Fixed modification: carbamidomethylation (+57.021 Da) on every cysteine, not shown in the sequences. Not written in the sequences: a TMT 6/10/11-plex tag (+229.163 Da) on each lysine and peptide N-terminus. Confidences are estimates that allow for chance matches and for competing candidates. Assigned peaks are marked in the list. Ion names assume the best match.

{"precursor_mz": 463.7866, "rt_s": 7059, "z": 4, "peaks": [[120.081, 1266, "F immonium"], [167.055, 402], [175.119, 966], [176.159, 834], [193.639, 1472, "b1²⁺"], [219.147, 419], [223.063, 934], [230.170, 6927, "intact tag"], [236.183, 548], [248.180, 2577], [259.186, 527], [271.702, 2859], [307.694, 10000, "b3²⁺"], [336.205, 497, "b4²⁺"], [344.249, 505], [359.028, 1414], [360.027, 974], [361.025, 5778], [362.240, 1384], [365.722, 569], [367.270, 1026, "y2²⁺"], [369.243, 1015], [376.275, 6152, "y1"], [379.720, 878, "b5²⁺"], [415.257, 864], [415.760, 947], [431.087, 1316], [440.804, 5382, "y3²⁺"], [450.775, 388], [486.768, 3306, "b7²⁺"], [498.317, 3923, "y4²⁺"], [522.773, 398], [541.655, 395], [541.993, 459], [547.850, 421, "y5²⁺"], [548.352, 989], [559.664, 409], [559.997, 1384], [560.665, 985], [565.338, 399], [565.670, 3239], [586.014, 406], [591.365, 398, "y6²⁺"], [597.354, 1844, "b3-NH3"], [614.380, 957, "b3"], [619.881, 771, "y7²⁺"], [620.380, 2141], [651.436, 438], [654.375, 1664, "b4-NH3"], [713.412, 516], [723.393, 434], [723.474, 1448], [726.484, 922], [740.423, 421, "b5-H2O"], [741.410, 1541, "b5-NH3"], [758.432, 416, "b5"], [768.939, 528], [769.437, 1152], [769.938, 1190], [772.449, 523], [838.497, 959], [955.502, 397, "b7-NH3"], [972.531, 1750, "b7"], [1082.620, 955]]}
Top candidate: RLDGSVDFKK (almost certain)
Theoretical neutral mass: 1851.1187 Da
Explained intensity: 53%
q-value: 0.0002
Organism: Homo sapiens
Residues whose order the peaks leave open: L2-D3

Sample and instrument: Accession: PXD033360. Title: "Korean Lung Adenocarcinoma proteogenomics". The sample is from Homo sapiens. Conditions of this sample: material: lung tissue; clinical group: never-smoker lung adenocarcinoma without EGFR or ALK alteration; extract: tryptic peptides, high-pH reversed-phase fraction, global proteome; fraction: 16. Protein cleavage by trypsin. For these measurements the instrument was Q Exactive and fragmentation was done by HCD.